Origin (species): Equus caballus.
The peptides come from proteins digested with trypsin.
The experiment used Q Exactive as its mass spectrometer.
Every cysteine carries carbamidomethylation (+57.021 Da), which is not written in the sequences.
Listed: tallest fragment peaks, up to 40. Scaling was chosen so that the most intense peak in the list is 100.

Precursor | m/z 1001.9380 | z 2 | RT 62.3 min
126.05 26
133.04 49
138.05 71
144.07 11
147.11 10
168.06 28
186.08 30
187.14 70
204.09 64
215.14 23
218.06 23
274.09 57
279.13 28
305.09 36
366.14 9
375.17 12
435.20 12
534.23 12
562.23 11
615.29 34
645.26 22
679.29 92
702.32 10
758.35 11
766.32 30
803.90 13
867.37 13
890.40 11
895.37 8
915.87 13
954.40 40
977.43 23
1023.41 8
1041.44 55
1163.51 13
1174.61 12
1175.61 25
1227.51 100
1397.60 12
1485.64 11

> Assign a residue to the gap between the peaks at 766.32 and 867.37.
The spacing comes out at 101.05. That corresponds to threonine (T), residue mass 101.05.

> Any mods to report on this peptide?
Reportable modification: yes; oxidation on M15.

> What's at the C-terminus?
That is lysine (K).

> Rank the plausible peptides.
TICGSSGIWSSTSPM[Oxidation]CQK (99%)

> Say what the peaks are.
1227.51 -> y10, 679.29 -> y5, 187.14 -> a2, 1041.44 -> y9, 133.04 -> Imm-C(cam), 954.40 -> y8, 305.09 -> int(CGS), 615.29 -> y5-CH4SO, 766.32 -> y6, 215.14 -> b2, 977.43 -> y9-CH4SO, 218.06 -> int(CG), 645.26 -> b7-H2O, 1163.51 -> y10-CH4SO, 867.37 -> y7, 1397.60 -> y12, 375.17 -> b3, 435.20 -> y3, 890.40 -> y8-CH4SO, 758.35 -> b8-H2O, 147.11 -> y1, 702.32 -> y6-CH4SO, 1023.41 -> y9-H2O